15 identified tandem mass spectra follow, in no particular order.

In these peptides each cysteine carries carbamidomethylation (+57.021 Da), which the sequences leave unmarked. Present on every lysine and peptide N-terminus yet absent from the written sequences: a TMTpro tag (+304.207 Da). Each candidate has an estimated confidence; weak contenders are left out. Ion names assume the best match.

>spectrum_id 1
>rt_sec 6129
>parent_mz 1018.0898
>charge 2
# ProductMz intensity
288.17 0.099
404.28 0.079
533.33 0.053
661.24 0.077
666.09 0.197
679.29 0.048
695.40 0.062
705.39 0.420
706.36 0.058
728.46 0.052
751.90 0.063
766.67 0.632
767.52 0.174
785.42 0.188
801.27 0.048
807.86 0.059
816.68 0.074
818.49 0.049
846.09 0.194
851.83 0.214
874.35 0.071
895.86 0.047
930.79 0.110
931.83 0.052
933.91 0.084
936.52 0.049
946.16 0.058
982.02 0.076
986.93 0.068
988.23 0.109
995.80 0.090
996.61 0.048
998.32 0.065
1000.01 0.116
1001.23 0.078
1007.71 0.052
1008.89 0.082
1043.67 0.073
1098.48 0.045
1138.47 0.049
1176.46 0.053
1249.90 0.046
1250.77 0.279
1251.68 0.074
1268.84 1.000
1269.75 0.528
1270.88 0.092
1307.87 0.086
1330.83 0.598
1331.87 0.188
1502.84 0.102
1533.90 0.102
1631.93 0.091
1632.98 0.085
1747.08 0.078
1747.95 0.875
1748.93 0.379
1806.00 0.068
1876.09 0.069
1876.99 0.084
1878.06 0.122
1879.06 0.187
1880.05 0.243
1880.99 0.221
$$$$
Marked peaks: 288.17 is y2+; 728.46 is y6+; 785.42 is y7+; 1330.83 is y9+; 666.09 is y9++; 1502.84 is y11+; 751.90 is y11++; 1631.93 is y12+; 816.68 is y12++; 404.28 is b1+; 533.33 is b2+; 705.39 is b4+; 818.49 is b5+; 1250.77 is b6+; 1307.87 is b7+; 1533.90 is b9+; 1632.98 is b10+; 1747.95 is b11+; 1008.89 is precursor-H2O++; 706.36 is b4+ iso1; 1251.68 is b6+ iso1; 1331.87 is y9+ iso1; 1748.93 is b11+ iso1
Candidates:
#1 VEGDLKGPEVDIR 0.99
Formula: C77[13C]14H153N19[15N]4O28
Calculated mass: 2034.1607 Da
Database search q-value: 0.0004
Protein: Neuroblast differentiation-associated protein AHNAK (AHNAK, Q09666)

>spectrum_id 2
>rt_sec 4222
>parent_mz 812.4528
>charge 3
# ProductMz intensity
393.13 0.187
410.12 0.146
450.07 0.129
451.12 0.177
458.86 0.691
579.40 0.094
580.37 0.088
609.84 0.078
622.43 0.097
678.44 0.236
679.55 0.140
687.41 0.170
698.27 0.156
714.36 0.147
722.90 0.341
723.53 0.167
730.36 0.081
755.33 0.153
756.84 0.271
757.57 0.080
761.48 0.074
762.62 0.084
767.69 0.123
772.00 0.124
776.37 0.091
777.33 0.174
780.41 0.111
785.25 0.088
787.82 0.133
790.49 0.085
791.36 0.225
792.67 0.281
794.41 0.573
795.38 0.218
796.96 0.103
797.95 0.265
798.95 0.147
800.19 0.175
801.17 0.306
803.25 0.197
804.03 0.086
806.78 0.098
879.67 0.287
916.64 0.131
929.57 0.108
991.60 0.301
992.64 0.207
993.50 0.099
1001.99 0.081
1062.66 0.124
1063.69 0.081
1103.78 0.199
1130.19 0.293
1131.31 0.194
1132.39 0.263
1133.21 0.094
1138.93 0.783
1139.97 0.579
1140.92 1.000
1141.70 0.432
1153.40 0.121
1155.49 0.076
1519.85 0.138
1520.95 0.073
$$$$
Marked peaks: 451.12 is y1+; 579.40 is y2+; 678.44 is y3+; 991.60 is y6+; 1062.66 is y7+; 1519.85 is y11+; 714.36 is b3+; 801.17 is b4+; 916.64 is b5+; 722.90 is b10++; 879.67 is b13++; 458.86 is b5++ or b9+++; 992.64 is y6+ iso1; 1063.69 is y7+ iso1; 1520.95 is y11+ iso1
Candidates:
#1 RRPSDENTIAPSEVQK 0.99
Formula: C91[13C]14H177N27[15N]4O34
Calculated mass: 2434.3425 Da
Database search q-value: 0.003
Protein: Liprin-beta-1 (PPFIBP1, Q86W92)

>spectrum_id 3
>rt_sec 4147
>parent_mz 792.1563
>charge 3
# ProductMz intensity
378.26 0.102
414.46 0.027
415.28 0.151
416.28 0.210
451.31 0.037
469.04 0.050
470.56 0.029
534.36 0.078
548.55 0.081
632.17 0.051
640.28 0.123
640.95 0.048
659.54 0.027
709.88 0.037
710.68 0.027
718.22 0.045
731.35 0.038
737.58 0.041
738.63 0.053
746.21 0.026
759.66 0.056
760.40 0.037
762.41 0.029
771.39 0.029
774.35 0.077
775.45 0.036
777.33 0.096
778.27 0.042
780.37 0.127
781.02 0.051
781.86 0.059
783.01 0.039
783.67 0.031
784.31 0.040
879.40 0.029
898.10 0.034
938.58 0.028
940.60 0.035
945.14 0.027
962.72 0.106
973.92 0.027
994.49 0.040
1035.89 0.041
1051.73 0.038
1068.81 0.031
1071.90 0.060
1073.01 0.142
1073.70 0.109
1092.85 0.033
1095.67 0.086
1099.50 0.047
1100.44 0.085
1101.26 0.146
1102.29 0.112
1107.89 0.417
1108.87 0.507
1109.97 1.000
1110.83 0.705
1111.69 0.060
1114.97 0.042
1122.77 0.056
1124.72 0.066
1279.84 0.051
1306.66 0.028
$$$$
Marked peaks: 451.31 is y1+; 940.60 is y3+; 1068.81 is y4+; 1279.84 is y6+; 640.28 is y6++; 994.49 is b4+; 1095.67 is b5+; 548.55 is b5++; 1306.66 is b7+; 962.72 is b10++; 780.37 is a2+
Candidates:
#1 KAEGTPNQGKK 0.90
Formula: C80[13C]28H184N20[15N]8O29
Calculated mass: 2373.4486 Da
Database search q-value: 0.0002
Protein: Ribosome-binding protein 1 (RRBP1, Q9P2E9)

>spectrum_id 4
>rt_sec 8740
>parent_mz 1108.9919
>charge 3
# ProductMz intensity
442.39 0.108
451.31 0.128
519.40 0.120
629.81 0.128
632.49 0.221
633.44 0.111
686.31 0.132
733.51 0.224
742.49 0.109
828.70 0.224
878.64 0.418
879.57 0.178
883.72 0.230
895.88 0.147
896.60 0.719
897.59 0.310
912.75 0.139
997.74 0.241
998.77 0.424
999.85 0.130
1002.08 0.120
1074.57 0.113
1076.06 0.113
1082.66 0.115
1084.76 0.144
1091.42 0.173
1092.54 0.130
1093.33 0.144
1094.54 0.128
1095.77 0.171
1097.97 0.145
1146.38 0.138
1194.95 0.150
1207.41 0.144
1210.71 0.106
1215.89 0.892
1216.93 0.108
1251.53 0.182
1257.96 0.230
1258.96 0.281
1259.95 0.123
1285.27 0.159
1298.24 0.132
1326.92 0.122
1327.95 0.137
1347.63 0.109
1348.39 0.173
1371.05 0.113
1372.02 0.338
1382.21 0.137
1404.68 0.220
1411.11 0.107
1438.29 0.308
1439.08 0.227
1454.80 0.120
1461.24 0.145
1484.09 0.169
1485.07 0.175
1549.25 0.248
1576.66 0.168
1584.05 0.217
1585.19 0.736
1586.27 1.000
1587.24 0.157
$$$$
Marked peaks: 451.31 is y1+; 883.72 is y2+; 442.39 is y2++; 997.74 is y3+; 1257.96 is y5+; 1371.05 is y6+; 1484.09 is y7+; 1347.63 is y17++; 519.40 is b2+; 632.49 is b3+; 733.51 is b4+; 896.60 is b5+; 1326.92 is b8+; 1454.80 is b9+; 828.70 is b11++; 1438.29 is b19++; 878.64 is b5-H2O+; 912.75 is b13-H2O++; 633.44 is b3+ iso1; 879.57 is b5-H2O+ iso1; 897.59 is b5+ iso1; 1485.07 is y7+ iso1
Candidates:
#1 TIITYPWFQNSSVILFLNKK 0.99
Formula: C141[13C]21H253N29[15N]6O38
Calculated mass: 3323.9467 Da
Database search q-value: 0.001

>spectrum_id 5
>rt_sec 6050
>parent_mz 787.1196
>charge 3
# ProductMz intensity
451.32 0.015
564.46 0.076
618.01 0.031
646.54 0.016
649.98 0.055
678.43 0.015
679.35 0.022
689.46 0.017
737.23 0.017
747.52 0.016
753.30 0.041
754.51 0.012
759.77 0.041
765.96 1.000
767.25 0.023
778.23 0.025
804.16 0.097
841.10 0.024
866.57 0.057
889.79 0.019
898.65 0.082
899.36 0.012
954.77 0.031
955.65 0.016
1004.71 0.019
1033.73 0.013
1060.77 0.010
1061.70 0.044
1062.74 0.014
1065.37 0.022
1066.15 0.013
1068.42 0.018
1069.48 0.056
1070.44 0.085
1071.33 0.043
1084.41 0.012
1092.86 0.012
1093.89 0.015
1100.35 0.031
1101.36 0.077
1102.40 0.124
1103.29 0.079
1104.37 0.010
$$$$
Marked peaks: 564.46 is y2+; 679.35 is y3+; 1061.70 is y7+; 804.16 is y9++; 954.77 is y12++; 753.30 is b4+; 866.57 is b5+; 649.98 is b6++; 841.10 is b10++; 898.65 is b11++; 1062.74 is y7+ iso1
Candidates:
#1 M(ox)EGDLKGPEVDIK 0.99
Formula: C85[13C]21H178N18[15N]6O32S
Calculated mass: 2358.3286 Da
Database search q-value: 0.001
Protein: Neuroblast differentiation-associated protein AHNAK (AHNAK, Q09666)

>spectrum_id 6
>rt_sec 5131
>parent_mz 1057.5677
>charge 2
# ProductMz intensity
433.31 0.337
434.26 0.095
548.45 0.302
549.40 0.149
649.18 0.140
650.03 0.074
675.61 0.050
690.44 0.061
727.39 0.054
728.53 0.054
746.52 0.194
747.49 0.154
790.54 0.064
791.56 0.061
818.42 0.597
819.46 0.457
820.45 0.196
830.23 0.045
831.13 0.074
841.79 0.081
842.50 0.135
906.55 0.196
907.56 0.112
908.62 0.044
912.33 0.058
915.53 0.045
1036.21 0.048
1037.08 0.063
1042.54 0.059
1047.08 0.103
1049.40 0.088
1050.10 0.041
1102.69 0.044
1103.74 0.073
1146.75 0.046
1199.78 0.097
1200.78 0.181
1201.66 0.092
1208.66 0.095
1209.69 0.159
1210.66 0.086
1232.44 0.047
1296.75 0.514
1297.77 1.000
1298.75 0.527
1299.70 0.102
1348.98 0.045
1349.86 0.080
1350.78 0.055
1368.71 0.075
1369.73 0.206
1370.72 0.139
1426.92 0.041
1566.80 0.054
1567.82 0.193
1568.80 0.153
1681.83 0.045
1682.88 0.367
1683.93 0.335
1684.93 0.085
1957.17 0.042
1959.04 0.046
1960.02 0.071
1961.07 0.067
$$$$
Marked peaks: 548.45 is y2+; 746.52 is y4+; 906.55 is y5+; 1102.69 is y7+; 1199.78 is y8+; 1296.75 is y9+; 649.18 is y9++; 1681.83 is y12+; 841.79 is y12++; 433.31 is b1+; 690.44 is b3+; 818.42 is b4+; 915.53 is b5+; 1208.66 is b8+; 1368.71 is b9+; 1567.82 is y11-NH3+; 790.54 is a4+; 1049.40 is precursor-NH3++; 434.26 is b1+ iso1; 549.40 is y2+ iso1; 907.56 is y5+ iso1; 1568.80 is y11-NH3+ iso1
Candidates:
#1 QPCQPPPVCPTPK 0.99
Formula: C81[13C]14H154N20[15N]4O25S2
Calculated mass: 2113.1309 Da
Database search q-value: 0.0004

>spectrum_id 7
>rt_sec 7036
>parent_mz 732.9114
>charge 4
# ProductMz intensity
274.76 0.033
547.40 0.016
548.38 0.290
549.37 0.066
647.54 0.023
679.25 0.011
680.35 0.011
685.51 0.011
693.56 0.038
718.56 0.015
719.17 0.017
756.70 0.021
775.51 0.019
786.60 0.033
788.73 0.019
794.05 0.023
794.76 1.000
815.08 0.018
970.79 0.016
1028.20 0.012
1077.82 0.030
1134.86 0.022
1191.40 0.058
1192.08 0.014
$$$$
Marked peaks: 548.38 is y2+; 274.76 is y2++; 775.51 is y4+; 693.56 is b7++; 786.60 is b9++; 1077.82 is b15++; 1134.86 is b16++; 1191.40 is b17++; 794.76 is b17+++; 549.37 is y2+ iso1
Candidates:
#1 ISM(ox)PGFKGEGPDVDVNLPK 0.90
Formula: C113[13C]21H217N25[15N]6O38S
Calculated mass: 2927.6248 Da
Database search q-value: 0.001
Protein: Neuroblast differentiation-associated protein AHNAK (AHNAK, Q09666)

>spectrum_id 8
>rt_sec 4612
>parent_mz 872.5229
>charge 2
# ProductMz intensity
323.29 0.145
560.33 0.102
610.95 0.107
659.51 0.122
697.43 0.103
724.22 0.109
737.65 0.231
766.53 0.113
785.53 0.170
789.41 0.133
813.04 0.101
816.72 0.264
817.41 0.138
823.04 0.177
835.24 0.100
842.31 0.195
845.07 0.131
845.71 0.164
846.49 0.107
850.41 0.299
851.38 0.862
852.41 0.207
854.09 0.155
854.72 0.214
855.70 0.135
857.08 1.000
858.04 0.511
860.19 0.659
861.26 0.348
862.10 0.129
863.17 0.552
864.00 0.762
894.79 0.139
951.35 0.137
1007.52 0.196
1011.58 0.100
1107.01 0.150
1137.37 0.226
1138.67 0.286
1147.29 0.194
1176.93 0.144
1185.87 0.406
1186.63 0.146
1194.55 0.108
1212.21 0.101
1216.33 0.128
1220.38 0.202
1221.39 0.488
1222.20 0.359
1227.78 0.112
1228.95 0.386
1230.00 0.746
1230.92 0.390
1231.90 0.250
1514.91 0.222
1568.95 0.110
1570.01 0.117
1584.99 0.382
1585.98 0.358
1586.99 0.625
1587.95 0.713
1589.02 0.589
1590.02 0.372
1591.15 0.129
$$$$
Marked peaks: 766.53 is y6+; 1007.52 is y8+; 737.65 is b1+; 850.41 is b2+; 610.95 is b5++; 1570.01 is b8+; 785.53 is b8++; 864.00 is precursor-H2O++
Candidates:
#1 KIQQNTFTR 0.90
Formula: C65[13C]14H132N18[15N]4O21
Calculated mass: 1743.0288 Da
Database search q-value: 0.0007

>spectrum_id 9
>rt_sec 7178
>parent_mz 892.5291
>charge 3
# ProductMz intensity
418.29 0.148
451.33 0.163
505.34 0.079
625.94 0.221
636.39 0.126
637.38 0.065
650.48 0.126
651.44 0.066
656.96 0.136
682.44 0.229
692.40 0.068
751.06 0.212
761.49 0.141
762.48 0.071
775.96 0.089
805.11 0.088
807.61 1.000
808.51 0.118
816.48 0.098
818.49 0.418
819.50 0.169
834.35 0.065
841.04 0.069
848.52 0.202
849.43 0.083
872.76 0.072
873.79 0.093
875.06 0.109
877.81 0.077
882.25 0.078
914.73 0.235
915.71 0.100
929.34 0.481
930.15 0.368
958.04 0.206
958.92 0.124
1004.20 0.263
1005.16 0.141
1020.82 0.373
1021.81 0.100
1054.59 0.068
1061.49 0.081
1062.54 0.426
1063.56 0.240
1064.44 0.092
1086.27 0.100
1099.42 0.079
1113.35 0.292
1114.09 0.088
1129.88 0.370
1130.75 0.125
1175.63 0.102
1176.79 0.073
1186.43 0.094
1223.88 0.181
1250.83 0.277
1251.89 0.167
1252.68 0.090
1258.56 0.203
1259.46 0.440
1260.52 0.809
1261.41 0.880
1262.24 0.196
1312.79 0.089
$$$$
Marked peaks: 451.33 is y1+; 761.49 is y4+; 818.49 is y5+; 1250.83 is y6+; 625.94 is y6++; 682.44 is y7++; 751.06 is y8++; 807.61 is y9++; 914.73 is y11++; 1020.82 is y13++; 1086.27 is y14++; 1129.88 is y15++; 418.29 is b1+; 505.34 is b2+; 636.39 is b3+; 848.52 is b5+; 1062.54 is b7+; 1175.63 is b8+; 1312.79 is b9+; 656.96 is b9++; 958.04 is b12++; 1113.35 is b15++; 1054.59 is b14-H2O++; 637.38 is b3+ iso1; 762.48 is y4+ iso1; 819.50 is y5+ iso1; 849.43 is b5+ iso1; 1176.79 is b8+ iso1; 1251.89 is y6+ iso1
Candidates:
#1 ISMPDVDLHLKGPNVK 0.99
Formula: C102[13C]21H206N24[15N]6O32S
Calculated mass: 2674.5662 Da
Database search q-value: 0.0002
Protein: Neuroblast differentiation-associated protein AHNAK (AHNAK, Q09666)

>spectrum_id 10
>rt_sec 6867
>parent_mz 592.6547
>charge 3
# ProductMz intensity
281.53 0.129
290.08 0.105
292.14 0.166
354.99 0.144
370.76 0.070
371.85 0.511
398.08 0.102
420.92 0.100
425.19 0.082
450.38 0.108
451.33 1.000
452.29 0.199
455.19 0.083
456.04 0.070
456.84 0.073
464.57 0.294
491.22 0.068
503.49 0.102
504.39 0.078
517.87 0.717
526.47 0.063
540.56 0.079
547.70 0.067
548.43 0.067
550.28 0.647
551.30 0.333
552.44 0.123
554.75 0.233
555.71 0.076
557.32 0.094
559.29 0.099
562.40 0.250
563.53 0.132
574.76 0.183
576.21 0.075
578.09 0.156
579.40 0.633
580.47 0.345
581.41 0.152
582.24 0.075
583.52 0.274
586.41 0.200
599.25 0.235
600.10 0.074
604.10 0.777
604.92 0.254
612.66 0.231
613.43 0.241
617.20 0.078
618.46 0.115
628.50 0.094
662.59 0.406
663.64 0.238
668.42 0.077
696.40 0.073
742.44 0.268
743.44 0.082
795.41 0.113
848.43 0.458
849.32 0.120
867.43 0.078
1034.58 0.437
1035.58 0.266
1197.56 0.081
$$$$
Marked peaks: 451.33 is y1+; 579.40 is y2+; 742.44 is y3+; 371.85 is y3++; 848.43 is b5+; 425.19 is b5++; 1034.58 is b6+; 517.87 is b6++; 1197.56 is b7+; 599.25 is b7++; 562.40 is y2-NH3+; 613.43 is y7-H2O++; 452.29 is y1+ iso1; 743.44 is y3+ iso1; 849.32 is b5+ iso1; 1035.58 is b6+ iso1
Candidates:
#1 VEDEAWYQK 0.98
Formula: C69[13C]14H124N14[15N]4O24
Calculated mass: 1774.9387 Da
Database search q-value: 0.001
Protein: TBC1 domain family member 31 (TBC1D31, Q96DN5)

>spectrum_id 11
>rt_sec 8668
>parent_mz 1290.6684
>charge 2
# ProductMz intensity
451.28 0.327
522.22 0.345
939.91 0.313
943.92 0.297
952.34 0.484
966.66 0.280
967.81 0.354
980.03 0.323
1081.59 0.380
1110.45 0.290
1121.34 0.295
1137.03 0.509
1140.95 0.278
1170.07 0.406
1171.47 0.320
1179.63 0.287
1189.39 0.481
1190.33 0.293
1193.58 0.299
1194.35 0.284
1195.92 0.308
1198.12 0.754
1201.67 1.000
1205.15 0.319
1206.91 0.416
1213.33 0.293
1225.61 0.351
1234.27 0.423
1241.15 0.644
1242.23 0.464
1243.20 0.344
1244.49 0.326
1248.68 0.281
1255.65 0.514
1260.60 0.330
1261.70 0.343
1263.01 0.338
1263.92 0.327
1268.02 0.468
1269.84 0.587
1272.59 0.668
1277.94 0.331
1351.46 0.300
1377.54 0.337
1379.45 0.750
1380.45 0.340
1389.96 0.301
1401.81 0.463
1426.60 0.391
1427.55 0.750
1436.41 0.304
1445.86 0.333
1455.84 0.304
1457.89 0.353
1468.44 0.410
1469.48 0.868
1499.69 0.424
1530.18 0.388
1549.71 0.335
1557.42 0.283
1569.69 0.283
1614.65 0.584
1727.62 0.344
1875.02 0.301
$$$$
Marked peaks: 451.28 is y1+; 522.22 is y2+; 966.66 is y6+; 1081.59 is y7+; 1569.69 is y11+; 1255.65 is b8+; 1499.69 is b10+; 1614.65 is b11+; 1727.62 is b12+; 1875.02 is b13+; 1179.63 is y8-NH3+
Candidates:
#1 TSLFEEDEEDDLFAIAK 0.90
Formula: C103[13C]14H180N20[15N]4O40
Calculated mass: 2579.3140 Da
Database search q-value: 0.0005
Protein: WASH complex subunit 2A (WASHC2A, Q641Q2)

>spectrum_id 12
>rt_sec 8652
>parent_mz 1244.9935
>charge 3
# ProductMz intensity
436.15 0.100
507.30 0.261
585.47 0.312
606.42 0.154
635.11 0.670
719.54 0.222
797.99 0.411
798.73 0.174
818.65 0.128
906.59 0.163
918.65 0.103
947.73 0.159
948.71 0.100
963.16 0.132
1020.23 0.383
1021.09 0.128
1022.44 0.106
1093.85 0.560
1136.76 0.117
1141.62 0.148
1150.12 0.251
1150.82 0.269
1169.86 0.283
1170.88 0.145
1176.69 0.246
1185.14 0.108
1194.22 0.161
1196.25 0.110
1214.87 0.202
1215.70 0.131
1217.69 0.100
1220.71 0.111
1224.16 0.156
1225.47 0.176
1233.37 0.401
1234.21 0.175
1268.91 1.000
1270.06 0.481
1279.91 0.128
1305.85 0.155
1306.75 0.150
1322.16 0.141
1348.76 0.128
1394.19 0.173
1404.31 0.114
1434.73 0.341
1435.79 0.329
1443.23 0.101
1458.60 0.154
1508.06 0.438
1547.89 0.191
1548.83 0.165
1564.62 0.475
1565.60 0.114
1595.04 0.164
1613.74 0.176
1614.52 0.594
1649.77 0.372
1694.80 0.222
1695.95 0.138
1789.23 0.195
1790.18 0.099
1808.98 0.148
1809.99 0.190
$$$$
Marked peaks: 507.30 is y5+; 606.42 is y6+; 719.54 is y7+; 818.65 is y8+; 947.73 is y9+; 1176.69 is y11+; 1305.85 is y12+; 1434.73 is y13+; 1547.89 is y14+; 1694.80 is y15+; 1808.98 is y16+; 1233.37 is y22++; 1169.86 is b5+; 585.47 is b5++; 1268.91 is b6+; 635.11 is b6++; 1595.04 is b9+; 797.99 is b9++; 906.59 is b11++; 963.16 is b12++; 1020.23 is b13++; 1093.85 is b14++; 1150.12 is b15++; 1214.87 is b16++; 1394.19 is b19++; 1458.60 is b20++; 1508.06 is b21++; 1564.62 is b22++; 1649.77 is b24++; 1224.16 is y22-H2O++; 948.71 is y9+ iso1; 1170.88 is b5+ iso1; 1270.06 is b6+ iso1; 1306.75 is y12+ iso1; 1435.79 is y13+ iso1; 1548.83 is y14+ iso1; 1695.95 is y15+ iso1; 1809.99 is y16+ iso1
Candidates:
#1 KITAFVPNDGCLNFIEENDEVLVAGFGR 0.99
Formula: C155[13C]14H264N38[15N]4O50S
Calculated mass: 3731.9478 Da
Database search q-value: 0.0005
Protein: Small ribosomal subunit protein uS12 (RPS23, P62266)

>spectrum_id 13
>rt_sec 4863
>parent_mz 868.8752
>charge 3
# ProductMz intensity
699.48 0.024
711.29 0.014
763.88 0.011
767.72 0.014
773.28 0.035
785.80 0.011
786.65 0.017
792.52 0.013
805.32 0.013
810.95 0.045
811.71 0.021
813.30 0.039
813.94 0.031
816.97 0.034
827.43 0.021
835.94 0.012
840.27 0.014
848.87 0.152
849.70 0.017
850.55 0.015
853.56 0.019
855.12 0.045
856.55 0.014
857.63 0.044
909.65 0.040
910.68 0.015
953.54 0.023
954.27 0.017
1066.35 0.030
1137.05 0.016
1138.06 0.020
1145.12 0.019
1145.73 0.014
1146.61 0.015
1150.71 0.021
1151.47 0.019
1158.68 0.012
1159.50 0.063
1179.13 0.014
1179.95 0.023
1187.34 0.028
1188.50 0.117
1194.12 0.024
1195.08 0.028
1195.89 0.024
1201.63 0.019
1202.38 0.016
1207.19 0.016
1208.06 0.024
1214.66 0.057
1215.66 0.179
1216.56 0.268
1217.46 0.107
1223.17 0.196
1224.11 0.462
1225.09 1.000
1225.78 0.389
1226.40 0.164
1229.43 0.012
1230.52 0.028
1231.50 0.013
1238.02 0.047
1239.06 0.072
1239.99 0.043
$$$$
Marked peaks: 699.48 is y5+; 909.65 is y7+; 848.87 is b6++; 1066.35 is b10++; 1215.66 is b12++; 910.68 is y7+ iso1
Candidates:
#1 KQKQNRPIPQWIR 0.90
Formula: C100[13C]21H201N29[15N]6O27
Calculated mass: 2603.5958 Da
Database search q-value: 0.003

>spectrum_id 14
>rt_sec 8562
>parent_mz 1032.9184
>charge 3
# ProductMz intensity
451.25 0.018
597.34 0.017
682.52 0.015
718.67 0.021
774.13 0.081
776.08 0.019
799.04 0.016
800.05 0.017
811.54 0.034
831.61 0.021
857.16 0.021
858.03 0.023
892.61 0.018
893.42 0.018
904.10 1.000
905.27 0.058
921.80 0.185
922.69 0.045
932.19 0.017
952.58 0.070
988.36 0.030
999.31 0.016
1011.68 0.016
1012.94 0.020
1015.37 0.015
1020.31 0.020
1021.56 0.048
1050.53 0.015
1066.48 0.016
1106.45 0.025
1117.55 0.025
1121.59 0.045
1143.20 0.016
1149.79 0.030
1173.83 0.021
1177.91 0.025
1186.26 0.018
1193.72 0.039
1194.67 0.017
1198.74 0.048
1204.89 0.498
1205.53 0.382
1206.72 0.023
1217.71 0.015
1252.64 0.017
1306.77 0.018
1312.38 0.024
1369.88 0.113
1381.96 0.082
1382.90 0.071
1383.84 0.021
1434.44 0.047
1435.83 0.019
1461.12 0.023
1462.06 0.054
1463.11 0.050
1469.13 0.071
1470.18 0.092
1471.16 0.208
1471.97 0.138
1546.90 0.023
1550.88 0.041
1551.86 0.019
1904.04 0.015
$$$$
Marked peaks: 1546.90 is y11+; 774.13 is y11++; 831.61 is y12++; 1904.04 is y14+; 952.58 is y14++; 1193.72 is b5+; 718.67 is b7++; 1550.88 is b8+; 811.54 is b9++; 1312.38 is b15++; 1369.88 is b16++; 1462.06 is b18++; 1194.67 is b5+ iso1; 1551.86 is b8+ iso1
Candidates:
#1 NKLNDLEDALQQAKEDLAR 0.90
Formula: C115[13C]21H229N31[15N]6O43
Calculated mass: 3095.7397 Da
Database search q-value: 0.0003
Protein: Keratin, type II cytoskeletal 1 (KRT1, P04264)

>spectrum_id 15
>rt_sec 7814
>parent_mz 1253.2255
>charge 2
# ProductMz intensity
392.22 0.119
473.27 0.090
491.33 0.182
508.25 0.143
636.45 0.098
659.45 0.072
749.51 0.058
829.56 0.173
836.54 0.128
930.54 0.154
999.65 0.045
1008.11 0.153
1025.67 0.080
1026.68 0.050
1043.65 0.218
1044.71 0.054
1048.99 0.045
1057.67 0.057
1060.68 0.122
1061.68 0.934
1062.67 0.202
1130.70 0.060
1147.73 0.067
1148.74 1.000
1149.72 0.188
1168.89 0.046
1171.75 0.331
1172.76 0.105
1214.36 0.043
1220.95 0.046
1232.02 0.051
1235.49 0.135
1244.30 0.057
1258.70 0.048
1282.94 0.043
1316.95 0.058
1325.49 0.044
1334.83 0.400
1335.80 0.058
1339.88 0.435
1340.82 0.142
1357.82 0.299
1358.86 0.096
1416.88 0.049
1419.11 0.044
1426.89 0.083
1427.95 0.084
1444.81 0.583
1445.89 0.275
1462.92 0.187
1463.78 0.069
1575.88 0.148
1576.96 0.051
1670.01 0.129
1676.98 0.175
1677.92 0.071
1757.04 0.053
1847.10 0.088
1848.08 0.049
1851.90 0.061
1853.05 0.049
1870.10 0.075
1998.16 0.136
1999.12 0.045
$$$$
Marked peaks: 508.25 is y2+; 636.45 is y3+; 749.51 is y4+; 836.54 is y5+; 1061.68 is y7+; 1148.74 is y8+; 1334.83 is y10+; 1462.92 is y11+; 1575.88 is y12+; 1676.98 is y13+; 1847.10 is y15+; 1008.11 is y17++; 1057.67 is y18++; 392.22 is b1+; 491.33 is b2+; 659.45 is b4+; 829.56 is b6+; 930.54 is b7+; 1043.65 is b8+; 1171.75 is b9+; 1258.70 is b10+; 1357.82 is b11+; 1444.81 is b12+; 1670.01 is b14+; 1757.04 is b15+; 1870.10 is b16+; 1998.16 is b17+; 1130.70 is y8-H2O+; 473.27 is b2-H2O+; 1025.67 is b8-H2O+; 1339.88 is b11-H2O+; 1426.89 is b12-H2O+; 1427.95 is b12-NH3+; 1416.88 is a12+; 1244.30 is precursor-H2O++; 1062.67 is y7+ iso1; 1149.72 is y8+ iso1; 1172.76 is b9+ iso1; 1335.80 is y10+ iso1; 1358.86 is b11+ iso1; 1445.89 is b12+ iso1; 1463.78 is y11+ iso1; 1576.96 is y12+ iso1; 1677.92 is y13+ iso1; 1848.08 is y15+ iso1; 1999.12 is b17+ iso1
Candidates:
#1 SVPAGLTLQSVSPQSLQGK 0.99
Formula: C98[13C]14H191N25[15N]4O34
Calculated mass: 2504.4459 Da
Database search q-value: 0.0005
Protein: Pleckstrin homology domain-containing family A member 5 (PLEKHA5, Q9HAU0)

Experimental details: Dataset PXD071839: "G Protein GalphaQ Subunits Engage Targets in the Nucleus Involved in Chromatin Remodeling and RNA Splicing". The biological material was derived from Homo sapiens. The protein sample was treated with trypsin for digestion. Mass spectrometer: Orbitrap Fusion. Fragmentation method: CID. Fragments were measured at unit resolution, so match them within 0.5 m/z.